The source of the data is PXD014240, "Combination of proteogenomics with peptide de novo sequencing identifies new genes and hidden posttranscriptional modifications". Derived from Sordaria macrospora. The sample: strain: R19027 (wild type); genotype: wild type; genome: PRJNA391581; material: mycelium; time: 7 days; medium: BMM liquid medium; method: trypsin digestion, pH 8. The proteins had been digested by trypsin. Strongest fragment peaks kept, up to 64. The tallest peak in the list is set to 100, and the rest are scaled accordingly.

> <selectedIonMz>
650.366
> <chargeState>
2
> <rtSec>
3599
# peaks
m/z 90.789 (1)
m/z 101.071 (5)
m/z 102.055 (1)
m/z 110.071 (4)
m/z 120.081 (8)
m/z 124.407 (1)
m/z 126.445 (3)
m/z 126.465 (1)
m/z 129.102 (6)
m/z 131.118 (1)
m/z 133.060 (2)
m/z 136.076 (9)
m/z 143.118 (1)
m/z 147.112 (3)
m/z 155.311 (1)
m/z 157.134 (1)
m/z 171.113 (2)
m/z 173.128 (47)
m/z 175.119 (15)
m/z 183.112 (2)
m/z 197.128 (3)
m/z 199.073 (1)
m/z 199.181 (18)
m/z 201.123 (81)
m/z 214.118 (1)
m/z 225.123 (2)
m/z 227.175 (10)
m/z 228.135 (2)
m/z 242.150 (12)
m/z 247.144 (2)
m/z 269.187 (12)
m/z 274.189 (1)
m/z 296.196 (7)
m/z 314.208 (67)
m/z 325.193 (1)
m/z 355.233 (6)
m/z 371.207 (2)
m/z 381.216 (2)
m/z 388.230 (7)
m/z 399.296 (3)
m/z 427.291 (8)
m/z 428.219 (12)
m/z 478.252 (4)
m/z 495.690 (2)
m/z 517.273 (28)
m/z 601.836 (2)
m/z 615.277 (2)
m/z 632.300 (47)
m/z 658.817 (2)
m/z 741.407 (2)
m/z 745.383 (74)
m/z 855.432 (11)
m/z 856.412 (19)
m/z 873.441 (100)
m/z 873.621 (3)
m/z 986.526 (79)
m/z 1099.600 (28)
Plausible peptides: {"SLLLQIDENVR": 0.99}
Mods: none
Bonds covered: 9 of 10
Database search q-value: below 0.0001
Protein's organism: Sordaria macrospora
Neutral mass: 1298.717 Da
Stretches of unproven order: S1-L2
Ions assigned: 873.441 (y7+), 201.123 (b2+), 986.526 (y8+), 745.383 (y6+), 314.208 (b3+), 173.128 (a2+), 632.300 (y5+), 517.273 (y4+), 856.412 (y7-NH3+), 199.181 (internal LL-CO), 175.119 (y1+), 242.150 (internal LQ), 428.219 (y7-H2O++), 855.432 (y7-H2O+), 227.175 (internal LL), 427.291 (b4+), 388.230 (y3+), 296.196 (b3-H2O+), 355.233 (internal LLQ), 101.071 (imm(Q)), 399.296 (a4+), 183.112 (b2-H2O+), 615.277 (y5-NH3+), 371.207 (y3-NH3+), 102.055 (imm(E)), 274.189 (y2+), 214.118 (internal NV)